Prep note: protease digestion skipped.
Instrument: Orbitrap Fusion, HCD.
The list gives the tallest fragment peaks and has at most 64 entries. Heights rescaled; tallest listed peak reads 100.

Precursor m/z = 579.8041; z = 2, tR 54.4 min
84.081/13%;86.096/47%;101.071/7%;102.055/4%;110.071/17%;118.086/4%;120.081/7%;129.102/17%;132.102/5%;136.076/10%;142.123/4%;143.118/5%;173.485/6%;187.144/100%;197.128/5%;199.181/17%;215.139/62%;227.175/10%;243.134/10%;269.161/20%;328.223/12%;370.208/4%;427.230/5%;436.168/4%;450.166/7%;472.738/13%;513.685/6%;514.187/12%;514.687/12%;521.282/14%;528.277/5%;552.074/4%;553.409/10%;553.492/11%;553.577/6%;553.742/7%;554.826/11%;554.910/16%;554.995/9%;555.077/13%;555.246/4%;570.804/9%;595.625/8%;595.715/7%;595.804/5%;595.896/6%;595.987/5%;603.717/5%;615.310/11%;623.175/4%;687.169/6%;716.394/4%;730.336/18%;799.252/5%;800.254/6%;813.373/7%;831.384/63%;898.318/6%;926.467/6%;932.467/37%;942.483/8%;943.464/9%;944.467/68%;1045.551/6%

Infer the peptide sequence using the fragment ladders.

Precursor at m/z 579.8041 and 2+, hence neutral mass 1157.594 Da.

y series from the C-terminal end, starting value H2O + H+ (19.018):
y1 132.102: +113.084 = L/I
y2 269.161: +137.059 = H
y3 370.208: +101.047 = T
y4 427.230: +57.022 = G
y5 528.277: +101.047 = T
y6 615.310: +87.033 = S
y7 730.336: +115.026 = D
y8 831.384: +101.048 = T
y9 944.467: +113.083 = L/I
Intact peptide (MH+) less the final y ion: 214.13 = a gap (could be L/I + T, in either order)

Beginning at a proton (1.007), read the b ions from the N-terminus:
b2 215.139: +214.132 = a gap (could be L/I + T, in either order)
b3 328.223: +113.084 = L/I

Result: [214.132]LTDSTGTHL, incomplete where a mass is shown. Each L may be isoleucine.

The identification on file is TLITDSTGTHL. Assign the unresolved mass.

- TL: calculated 214.132, observed 214.132
Whole peptide: calculated 1157.593 Da, measured 1157.594.

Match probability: 0.99
Annotation: {"86.096": "imm. L/I", "110.071": "imm. H", "132.102": "y1", "187.144": "a2", "197.128": "b2-H2O", "199.181": "internal LI-CO", "215.139": "b2", "227.175": "internal LI", "269.161": "y2", "328.223": "b3", "370.208": "y3", "427.230": "y4", "472.738": "y9^2", "528.277": "y5", "570.804": "precursor-H2O^2", "615.310": "y6", "730.336": "y7", "813.373": "y8-H2O", "831.384": "y8", "944.467": "y9"}